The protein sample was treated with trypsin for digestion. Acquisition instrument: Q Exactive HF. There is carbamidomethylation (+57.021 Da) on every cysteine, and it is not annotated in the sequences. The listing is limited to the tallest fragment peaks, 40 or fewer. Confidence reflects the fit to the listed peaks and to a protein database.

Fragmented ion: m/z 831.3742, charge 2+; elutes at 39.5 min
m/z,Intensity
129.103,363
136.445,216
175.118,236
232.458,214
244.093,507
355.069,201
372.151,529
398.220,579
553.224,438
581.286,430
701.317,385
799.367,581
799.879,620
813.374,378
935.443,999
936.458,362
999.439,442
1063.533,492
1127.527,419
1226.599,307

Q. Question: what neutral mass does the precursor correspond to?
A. The expression (m/z − 1.00728) × 2 evaluates to 1660.734 Da.

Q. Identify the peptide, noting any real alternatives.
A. DQQYKGM(+15.99)VDCFVR
Certainty: 99%

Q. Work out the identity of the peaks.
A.
y8-64	935.443
b3	372.151
b2	244.093
y9-64	1063.533
y8	999.439
y4	581.286
y9	1127.527
y11-17^2	701.317
y10-64	1226.599
y1	175.118

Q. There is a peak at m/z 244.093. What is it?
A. m/z 244.093 is labelled b2, which refers to the first 2 residues (DQ), charge 1+.

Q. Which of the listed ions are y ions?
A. y1, y4, y8 and y9.